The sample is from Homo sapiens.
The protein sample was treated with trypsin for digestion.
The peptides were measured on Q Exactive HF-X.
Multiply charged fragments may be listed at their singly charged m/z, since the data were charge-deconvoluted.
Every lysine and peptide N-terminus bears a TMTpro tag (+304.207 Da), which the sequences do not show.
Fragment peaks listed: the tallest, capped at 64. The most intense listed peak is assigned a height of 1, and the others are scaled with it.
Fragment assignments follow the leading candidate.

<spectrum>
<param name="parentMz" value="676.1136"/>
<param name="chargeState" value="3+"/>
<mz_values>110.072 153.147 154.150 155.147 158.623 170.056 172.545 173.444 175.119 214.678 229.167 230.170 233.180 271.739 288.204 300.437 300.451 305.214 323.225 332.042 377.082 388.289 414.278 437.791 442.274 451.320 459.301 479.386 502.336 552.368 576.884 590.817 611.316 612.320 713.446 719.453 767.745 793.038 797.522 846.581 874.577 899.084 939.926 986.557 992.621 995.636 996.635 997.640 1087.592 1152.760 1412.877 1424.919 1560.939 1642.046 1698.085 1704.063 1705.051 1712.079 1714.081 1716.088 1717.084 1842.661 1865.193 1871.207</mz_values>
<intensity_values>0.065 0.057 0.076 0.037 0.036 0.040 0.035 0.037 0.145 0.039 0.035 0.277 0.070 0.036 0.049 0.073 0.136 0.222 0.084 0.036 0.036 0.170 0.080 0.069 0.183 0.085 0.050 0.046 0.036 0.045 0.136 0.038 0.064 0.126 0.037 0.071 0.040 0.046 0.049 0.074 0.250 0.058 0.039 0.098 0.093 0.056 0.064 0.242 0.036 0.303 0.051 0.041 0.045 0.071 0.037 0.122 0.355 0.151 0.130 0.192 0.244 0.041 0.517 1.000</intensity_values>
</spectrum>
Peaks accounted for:
451.32,y(1) +K
552.37,y(2) +T
1152.76,y(5) +PKA
576.88,y(5)++
793.04,y(6)++ +K
442.27,b(1) +H
874.58,b(2) +K
437.79,b(2)++
414.28,a(1)
846.58,a(2)
110.07,imm H
305.21,tag ion
Putative peptide: HKPKATK
P(correct): 0.85
Mods: only the fixed ones
Monoisotopic mass: 2025.3205 Da
Mass error: -0.8 ppm
Explained intensity: 21%
Bonds covered: 4 of 6
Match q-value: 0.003
Organism: Homo sapiens
Neutral mass: 2025.319 Da
Stretches of unproven order: P3-A5